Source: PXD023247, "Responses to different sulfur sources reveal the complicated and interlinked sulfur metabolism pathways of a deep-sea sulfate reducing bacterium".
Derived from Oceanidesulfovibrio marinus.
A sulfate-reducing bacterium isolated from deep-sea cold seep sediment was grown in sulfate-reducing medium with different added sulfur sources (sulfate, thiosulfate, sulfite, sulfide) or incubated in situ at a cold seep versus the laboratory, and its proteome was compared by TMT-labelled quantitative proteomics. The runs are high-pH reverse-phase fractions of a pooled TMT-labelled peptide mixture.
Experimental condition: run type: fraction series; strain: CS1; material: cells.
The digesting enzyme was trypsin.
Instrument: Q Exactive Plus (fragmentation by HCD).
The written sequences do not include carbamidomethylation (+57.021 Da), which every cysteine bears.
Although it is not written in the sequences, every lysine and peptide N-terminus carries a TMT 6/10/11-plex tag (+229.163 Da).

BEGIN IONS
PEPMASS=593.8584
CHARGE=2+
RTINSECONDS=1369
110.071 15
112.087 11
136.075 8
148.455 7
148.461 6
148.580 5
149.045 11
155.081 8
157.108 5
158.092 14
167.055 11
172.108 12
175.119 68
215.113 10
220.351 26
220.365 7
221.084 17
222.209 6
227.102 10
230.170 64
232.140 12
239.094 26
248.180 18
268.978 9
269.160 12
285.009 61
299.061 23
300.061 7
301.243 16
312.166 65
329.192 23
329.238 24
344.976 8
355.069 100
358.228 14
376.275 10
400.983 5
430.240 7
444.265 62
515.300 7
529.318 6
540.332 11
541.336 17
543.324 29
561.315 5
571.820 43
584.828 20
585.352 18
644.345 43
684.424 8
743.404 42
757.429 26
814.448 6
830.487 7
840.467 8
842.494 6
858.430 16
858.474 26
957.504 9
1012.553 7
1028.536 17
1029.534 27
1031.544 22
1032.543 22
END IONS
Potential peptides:
1. QQVVSALGR (strong, 85%)
2. something unlisted (very weak, 15%)
Modifications: only the fixed ones
Elemental formula: C48[13C]4H92N15[15N]O15
Calculated mass: 1185.7033 Da
Error: -0.9 ppm
Explained intensity: 18%
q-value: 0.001
Order not shown by the fragments: Q2-V3, S5-A6
Fragment ions: {"y1": 175.119, "cleaved tag": 230.170, "b3": 585.352, "y1-NH3": 158.092, "b1": 358.228, "y2": 232.140, "imm(R-NH3)": 112.087, "y2-NH3": 215.113, "b4": 684.424, "b6": 842.494, "y1-H2O": 157.108}